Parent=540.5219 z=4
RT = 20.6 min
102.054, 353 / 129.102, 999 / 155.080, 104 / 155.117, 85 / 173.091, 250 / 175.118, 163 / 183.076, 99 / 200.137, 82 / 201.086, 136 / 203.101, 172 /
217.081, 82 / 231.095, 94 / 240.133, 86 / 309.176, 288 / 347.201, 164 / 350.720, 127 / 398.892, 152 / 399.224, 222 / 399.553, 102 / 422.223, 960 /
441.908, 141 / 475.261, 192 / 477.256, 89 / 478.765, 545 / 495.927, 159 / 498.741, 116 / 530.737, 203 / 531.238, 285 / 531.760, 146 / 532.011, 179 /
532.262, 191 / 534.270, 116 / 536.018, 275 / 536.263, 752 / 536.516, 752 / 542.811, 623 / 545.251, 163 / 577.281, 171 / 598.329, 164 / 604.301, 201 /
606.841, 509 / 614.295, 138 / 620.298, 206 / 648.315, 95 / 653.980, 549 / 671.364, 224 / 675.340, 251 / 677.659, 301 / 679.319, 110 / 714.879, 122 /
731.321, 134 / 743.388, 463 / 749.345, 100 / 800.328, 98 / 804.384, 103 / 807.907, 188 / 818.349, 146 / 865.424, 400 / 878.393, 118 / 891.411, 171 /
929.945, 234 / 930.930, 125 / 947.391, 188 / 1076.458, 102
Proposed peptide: KATEDEGSEQKIPEATNRR (very strong)
Formula: C87H147N29O35; Precursor mass error: -1.4 ppm; Intensity explained: 66%; Backbone bonds with an ion: 14 of 18; Protein: Antithrombin-III (SERPINC1, P01008); Residues whose order the peaks leave open: P13-E14, A15-R18
Fragment matches:
y1 +R: 175.118
y5²⁺: 309.176
y7²⁺ +PE: 422.223
y8²⁺ +I: 478.765
y9²⁺ +K: 542.811
y10²⁺ +Q: 606.841
y11²⁺ +E: 671.364
y12²⁺ +S: 714.879
y13²⁺ +G: 743.388
y13³⁺: 495.927
y14²⁺ +E: 807.907
y15²⁺ +D: 865.424
y15³⁺: 577.281
y16²⁺ +E: 929.945
y16³⁺: 620.298
y17³⁺ +T: 653.980
y18³⁺ +A: 677.659
b2 +KA: 200.137
b5 +TED: 545.251
b7 +EG: 731.321
b8 +S: 818.349
b9 +E: 947.391
y10-NH3²⁺: 598.329
precursor-H2O⁴⁺: 536.018
precursor-NH3⁴⁺: 536.263
AT-H2O internal: 155.080
AT internal: 173.091
EA-H2O internal: 183.076
EA internal: 201.086
TE-CO internal: 203.101
SE internal: 217.081
TE internal: 231.095
immonium E: 102.054
precursor-NH3⁴⁺+i: 536.516

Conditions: Sampled organism(s): Homo sapiens. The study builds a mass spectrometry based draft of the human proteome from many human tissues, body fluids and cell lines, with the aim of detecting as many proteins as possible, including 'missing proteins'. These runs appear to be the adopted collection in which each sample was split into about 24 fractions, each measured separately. The digestion used trypsin. MS2 fragmentation method: HCD.